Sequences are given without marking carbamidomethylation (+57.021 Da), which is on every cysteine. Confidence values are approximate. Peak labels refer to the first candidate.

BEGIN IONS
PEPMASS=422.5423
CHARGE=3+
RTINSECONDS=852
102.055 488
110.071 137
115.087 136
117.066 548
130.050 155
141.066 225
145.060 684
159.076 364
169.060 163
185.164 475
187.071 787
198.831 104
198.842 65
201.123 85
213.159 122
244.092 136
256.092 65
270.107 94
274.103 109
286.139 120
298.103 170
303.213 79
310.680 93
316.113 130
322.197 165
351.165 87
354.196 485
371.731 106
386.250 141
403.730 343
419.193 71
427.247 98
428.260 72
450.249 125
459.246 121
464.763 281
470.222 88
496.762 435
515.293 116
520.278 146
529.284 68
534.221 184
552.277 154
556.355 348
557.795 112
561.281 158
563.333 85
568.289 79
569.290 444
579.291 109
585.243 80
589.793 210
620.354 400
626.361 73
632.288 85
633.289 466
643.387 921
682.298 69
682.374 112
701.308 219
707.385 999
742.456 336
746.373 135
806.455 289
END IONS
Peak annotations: imm(E) at 102.055, a2 at 117.066, b2 at 145.060, internal GEG at 244.092, b3-H2O at 256.092, b3 at 274.103, internal GEV at 286.139, internal EGE-H2O at 298.103, y2 at 303.213, y5(2+) at 310.680, internal EGE at 316.113, y6-CH4SO(2+) at 322.197, y6(2+) at 354.196, y7-CH4SO(2+) at 371.731, y3-CH4SO at 386.250, y7(2+) at 403.730, y3 at 450.249, y8-H2O(2+) at 459.246, y9-CH4SO(2+) at 464.763, y9(2+) at 496.762, y10-CH4SO(2+) at 529.284, y10-H2O(2+) at 552.277, y5-CH4SO at 556.355, y11-CH4SO(2+) at 557.795, y10(2+) at 561.281, y4 at 563.333, y11(2+) at 589.793, y5 at 620.354, y6-CH4SO at 643.387, y6 at 707.385, y7-CH4SO at 742.456, y7 at 806.455
What it could be:
1. SGEGEVSGLM(ox)RK, 0.99
Modified residues: oxidation on M10
Calculated monoisotopic mass: 1264.6082 Da
Share of listed intensity explained: 61%
Protein: Transcription intermediary factor 1-beta (TRIM28, Q13263)
Position in protein: 473-484
Species: Homo sapiens
Order not fixed by the main ion series: G4-E5, R11-K12

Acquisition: Sample origin: Homo sapiens. The digest was prepared with trypsin. Ions fragmented via HCD.